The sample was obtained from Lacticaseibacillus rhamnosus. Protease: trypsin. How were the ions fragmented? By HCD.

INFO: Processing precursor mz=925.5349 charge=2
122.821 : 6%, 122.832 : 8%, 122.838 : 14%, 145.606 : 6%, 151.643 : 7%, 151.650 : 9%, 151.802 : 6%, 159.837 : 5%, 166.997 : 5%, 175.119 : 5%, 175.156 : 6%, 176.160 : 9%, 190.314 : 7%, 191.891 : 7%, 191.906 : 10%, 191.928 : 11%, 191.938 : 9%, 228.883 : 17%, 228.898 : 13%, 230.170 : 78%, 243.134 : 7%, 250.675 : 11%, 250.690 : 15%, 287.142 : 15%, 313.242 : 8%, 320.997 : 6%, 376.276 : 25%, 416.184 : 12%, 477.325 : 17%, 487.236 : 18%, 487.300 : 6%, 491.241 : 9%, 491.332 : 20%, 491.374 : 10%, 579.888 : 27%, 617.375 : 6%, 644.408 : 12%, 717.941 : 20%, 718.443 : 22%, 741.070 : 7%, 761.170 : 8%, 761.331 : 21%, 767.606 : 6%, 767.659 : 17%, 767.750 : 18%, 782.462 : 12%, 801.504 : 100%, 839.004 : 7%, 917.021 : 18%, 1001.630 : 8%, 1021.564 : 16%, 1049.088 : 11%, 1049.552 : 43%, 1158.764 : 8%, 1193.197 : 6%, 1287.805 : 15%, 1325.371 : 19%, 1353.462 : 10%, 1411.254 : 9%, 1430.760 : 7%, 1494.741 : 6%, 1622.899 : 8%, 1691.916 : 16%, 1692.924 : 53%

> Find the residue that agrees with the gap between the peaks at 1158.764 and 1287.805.
The residue mass of glutamate (E) is 129.043, which matches the gap of 129.041.

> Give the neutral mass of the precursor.
A neutral mass of 1849.055 Da follows from (m/z − 1.00728) × 2.

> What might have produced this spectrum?
[Acetyl]-MIEFEK[TMT6plex]PNITK[TMT6plex] (prob. 0.99)

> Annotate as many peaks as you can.
  230.170 intact tag
  287.142 b_2+
  376.276 y_1+
  416.184 b_3+
  477.325 y_2+
  579.888 y_6++
  644.408 y_7++
  717.941 y_8++
  718.443 y_8++ iso1
  782.462 y_9++
  801.504 y_5+
  839.004 y_10++
  917.021 parent-NH3++
  1021.564 a_6+
  1049.552 b_6+
  1158.764 y_6+
  1287.805 y_7+

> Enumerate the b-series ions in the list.
b2, b3 and b6.

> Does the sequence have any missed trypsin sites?
None were missed.